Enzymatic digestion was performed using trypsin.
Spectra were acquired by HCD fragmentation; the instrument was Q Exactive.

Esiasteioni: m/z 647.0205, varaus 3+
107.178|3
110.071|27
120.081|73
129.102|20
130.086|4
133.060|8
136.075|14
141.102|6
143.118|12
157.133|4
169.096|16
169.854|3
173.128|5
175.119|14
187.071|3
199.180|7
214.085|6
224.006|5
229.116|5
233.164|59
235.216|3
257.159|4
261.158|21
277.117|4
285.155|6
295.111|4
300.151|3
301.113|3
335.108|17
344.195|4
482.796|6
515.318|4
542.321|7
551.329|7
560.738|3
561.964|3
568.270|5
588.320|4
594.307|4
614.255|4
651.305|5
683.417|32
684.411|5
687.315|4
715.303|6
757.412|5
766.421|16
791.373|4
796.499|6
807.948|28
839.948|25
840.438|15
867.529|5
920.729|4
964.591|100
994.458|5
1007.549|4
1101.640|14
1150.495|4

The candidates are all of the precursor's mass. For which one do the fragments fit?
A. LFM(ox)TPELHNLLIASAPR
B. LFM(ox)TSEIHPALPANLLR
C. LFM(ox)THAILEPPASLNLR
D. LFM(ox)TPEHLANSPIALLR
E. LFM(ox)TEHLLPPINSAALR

B = LFM(ox)TSEIHPALPANLLR.

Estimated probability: 99%
Annotation:
| m/z | ion |
|---|---|
| 110.071 | H immonium |
| 120.081 | F immonium |
| 141.102 | int. PA-CO |
| 169.096 | int. PA |
| 175.119 | y1 |
| 233.164 | a2 |
| 261.158 | b2 |
| 295.111 | int. FM(ox) |
| 344.195 | b3-CH4SO |
| 482.796 | y9++ |
| 515.318 | y4 |
| 551.329 | y10++ |
| 683.417 | y6 |
| 757.412 | y14-H2O++ |
| 766.421 | y14++ |
| 796.499 | y7 |
| 807.948 | y15-CH4SO++ |
| 839.948 | y15++ |
| 867.529 | y8 |
| 964.591 | y9 |
| 1101.640 | y10 |